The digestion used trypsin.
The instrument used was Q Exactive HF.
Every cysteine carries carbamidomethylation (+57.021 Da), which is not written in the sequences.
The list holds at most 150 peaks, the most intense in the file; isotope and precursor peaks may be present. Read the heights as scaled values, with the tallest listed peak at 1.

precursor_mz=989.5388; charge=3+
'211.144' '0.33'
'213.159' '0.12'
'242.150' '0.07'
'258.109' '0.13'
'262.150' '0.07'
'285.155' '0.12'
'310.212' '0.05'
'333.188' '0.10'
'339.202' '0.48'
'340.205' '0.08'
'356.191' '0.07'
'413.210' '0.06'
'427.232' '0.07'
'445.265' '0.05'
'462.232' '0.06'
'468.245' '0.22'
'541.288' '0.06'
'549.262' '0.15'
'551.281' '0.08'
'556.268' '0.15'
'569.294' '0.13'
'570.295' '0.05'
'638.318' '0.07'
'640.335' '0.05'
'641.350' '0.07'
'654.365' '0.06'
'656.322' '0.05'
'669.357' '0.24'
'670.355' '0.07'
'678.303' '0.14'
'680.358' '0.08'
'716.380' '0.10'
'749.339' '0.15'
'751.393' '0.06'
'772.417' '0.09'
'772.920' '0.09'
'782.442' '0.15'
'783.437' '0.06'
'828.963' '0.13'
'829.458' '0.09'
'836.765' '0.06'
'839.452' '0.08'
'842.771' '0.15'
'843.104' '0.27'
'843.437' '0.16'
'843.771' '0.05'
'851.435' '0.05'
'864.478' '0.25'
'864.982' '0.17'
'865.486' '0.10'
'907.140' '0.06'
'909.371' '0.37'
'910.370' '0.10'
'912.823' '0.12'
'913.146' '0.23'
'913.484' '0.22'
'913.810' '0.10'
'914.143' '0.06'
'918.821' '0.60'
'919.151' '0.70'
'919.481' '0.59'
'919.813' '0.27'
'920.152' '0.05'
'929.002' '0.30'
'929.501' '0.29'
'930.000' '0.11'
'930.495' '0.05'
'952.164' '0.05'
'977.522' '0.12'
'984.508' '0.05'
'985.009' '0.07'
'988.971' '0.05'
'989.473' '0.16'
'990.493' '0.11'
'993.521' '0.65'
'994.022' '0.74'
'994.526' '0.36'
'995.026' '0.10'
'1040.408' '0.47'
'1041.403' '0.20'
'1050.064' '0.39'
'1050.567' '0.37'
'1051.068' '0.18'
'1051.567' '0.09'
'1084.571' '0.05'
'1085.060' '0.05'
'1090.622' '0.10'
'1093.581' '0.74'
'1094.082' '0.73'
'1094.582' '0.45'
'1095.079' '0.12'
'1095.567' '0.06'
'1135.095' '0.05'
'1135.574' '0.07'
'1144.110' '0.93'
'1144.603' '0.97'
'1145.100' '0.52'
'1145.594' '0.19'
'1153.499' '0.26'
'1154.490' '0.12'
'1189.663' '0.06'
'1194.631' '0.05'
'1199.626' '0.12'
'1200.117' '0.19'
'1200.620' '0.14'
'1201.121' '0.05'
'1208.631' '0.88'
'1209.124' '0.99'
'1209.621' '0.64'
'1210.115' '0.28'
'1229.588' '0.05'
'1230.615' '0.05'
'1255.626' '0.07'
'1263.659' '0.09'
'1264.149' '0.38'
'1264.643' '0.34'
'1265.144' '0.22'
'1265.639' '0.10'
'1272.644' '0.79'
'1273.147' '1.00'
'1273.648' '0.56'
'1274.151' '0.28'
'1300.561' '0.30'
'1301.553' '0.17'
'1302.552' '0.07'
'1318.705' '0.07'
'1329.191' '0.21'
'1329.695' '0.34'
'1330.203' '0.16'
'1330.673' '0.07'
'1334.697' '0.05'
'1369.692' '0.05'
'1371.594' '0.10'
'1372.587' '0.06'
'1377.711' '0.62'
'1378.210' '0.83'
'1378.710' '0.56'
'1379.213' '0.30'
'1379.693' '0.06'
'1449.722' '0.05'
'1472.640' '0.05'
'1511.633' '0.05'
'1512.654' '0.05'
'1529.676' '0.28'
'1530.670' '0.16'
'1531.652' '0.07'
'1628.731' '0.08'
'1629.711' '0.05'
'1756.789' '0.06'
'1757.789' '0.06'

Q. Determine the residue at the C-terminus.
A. Arginine [R].

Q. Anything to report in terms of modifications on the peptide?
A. Modifications to report: none.

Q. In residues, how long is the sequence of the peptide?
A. 26 residues.

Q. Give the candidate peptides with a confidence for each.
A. LVPLQETSIEEAILAINATWVTENRR (very high)

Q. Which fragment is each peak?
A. {"1273.147": "y22++ M+1", "1209.124": "y21++ M+1", "1144.603": "y20++ M+1", "1144.110": "y20++", "1208.631": "y21++", "1378.210": "y24++ M+1", "1272.644": "y22++", "994.022": "y17++ M+1", "1093.581": "y19++", "1094.082": "y19++ M+1", "919.151": "y24+++ M+1", "993.521": "y17++", "1209.621": "y21++ M+2", "1377.711": "y24++", "918.821": "y24+++", "919.481": "y24+++ M+2", "1273.648": "y22++ M+2", "1378.710": "y24++ M+2", "1145.100": "y20++ M+2", "339.202": "internal PLQ", "1094.582": "y19++ M+2", "1050.064": "y18++", "1264.149": "y22-NH3++", "1050.567": "y18++ M+1", "994.526": "y17++ M+2", "1264.643": "y22-NH3++ M+1", "1329.695": "y23++ M+1", "211.144": "internal PL", "929.002": "y16++", "1379.213": "y24++ M+3", "929.501": "y16++ M+1", "1274.151": "y22++ M+3", "1210.115": "y21++ M+3", "919.813": "y24+++ M+3", "864.478": "y15++", "1265.144": "y22-NH3++ M+2", "468.245": "internal PLQE", "1329.191": "y23++", "1200.117": "y21-NH3++", "1145.594": "y20++ M+3", "1051.068": "y18++ M+2", "864.982": "y15++ M+1", "1330.203": "y23++ M+2", "1200.620": "y21-NH3++ M+1", "569.294": "internal PLQET", "258.109": "internal QE", "828.963": "y14++", "1095.079": "y19++ M+3", "213.159": "b2", "1199.626": "y21-H2O++", "930.000": "y16++ M+2", "865.486": "y15++ M+2", "1265.639": "y22-NH3++ M+3", "995.026": "y17++ M+3", "772.920": "y13++ M+1", "1263.659": "y22-H2O++", "1051.567": "y18++ M+3", "829.458": "y14++ M+1", "772.417": "y13++", "680.358": "y11++", "340.205": "internal PLQ M+1", "1135.574": "y20-NH3++", "242.150": "internal LQ", "985.009": "y17-H2O++ M+1", "930.495": "y16++ M+3", "445.265": "y3", "1201.121": "y21-NH3++ M+2", "984.508": "y17-H2O++", "656.322": "internal PLQETS", "1229.588": "y10-NH3", "1135.095": "y20-H2O++", "570.295": "internal PLQET M+1", "1084.571": "y19-H2O++", "310.212": "b3"}